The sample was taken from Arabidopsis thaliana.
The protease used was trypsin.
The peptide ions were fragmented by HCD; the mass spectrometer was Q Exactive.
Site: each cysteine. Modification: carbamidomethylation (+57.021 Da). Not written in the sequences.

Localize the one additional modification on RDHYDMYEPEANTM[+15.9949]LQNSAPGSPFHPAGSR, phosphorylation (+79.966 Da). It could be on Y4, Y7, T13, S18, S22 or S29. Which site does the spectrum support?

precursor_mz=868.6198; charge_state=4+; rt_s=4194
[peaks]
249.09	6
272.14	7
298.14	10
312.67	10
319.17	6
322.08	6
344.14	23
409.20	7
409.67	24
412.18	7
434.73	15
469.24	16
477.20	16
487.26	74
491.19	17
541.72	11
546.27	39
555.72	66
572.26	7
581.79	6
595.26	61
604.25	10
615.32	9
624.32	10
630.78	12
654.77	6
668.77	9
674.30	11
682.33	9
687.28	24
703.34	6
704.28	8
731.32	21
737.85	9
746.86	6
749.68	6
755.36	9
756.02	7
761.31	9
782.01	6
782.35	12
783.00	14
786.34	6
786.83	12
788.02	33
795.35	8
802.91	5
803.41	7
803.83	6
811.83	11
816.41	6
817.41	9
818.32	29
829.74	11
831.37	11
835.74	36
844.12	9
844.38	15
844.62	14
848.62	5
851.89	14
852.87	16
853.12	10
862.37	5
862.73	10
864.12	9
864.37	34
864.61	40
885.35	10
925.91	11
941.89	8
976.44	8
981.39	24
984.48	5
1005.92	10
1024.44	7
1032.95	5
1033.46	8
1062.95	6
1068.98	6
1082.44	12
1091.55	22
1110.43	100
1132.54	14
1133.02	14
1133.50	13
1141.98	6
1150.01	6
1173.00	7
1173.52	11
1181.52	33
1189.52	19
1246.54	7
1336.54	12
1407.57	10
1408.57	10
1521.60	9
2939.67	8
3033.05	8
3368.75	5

On the basis of y11++ at 595.26, y12++ at 630.78 and y11 at 1189.52, the site that fits is S22, not S18. For y6++ at 312.67, y8++ at 434.73 and y5 at 487.26, S22 gives a match and placement on S29 gives none. The modification must be on S22, not on T13, to fit y11++ at 595.26, y14++ at 731.32 and y11 at 1189.52. Assigned site S22: RDHYDMYEPEANTM[+15.9949]LQNSAPGS[+79.9663]PFHPAGSR.

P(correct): 0.99
Ion assignments:
- 1110.43: b8
- 487.26: y5
- 555.72: b8++
- 595.26: y11++
- 864.61: precursor-NH3++++ M+1
- 546.27: y11-H3PO4++
- 864.37: precursor-NH3++++
- 1181.52: y22++
- 788.02: y22+++
- 818.32: b6
- 687.28: b5
- 409.67: b6++
- 981.39: b7
- 344.14: b5++
- 1091.55: y11-H3PO4
- 731.32: y14++
- 1189.52: y11
- 491.19: b7++
- 469.24: y9-H3PO4++
- 434.73: y8++
- 844.38: precursor-H3PO4++++ M+1
- 851.89: y16++
- 844.62: precursor-H3PO4++++ M+2
- 1132.54: y22-H3PO4++
- 1082.44: a8
- 1336.54: b10
- 786.83: y15-NH3++
- 630.78: y12++
- 674.30: y13++
- 811.83: b13++
- 1005.92: b16++
- 312.67: y6++
- 624.32: y6
- 604.25: b9++
- 298.14: int. PEA
- 1407.57: b11
- 1408.57: b11 M+1
- 885.35: b14++
- 668.77: b10++
- 761.31: b12++
- 844.12: precursor-H3PO4++++
- 864.12: precursor-H2O++++
- 682.33: y14-H3PO4++
- 1521.60: b12
- 1033.46: y19++ M+1
- 795.35: y15++
- 704.28: b11++
- 941.89: b15++
- 272.14: b2
- 412.18: int. PEAN
- 1024.44: y19-NH3++
- 1173.00: y22-NH3++
- 409.20: b3
- 572.26: b4
- 803.41: y16-H3PO4++ M+1
- 1141.98: b19++
- 249.09: int. TM[+15.9949]
- 322.08: int. PGS[+79.9663]
- 786.34: y15-H2O++
- 319.17: y3
- 581.79: y12-H3PO4++
- 1062.95: b17++
- 1032.95: y19++
- 802.91: y16-H3PO4++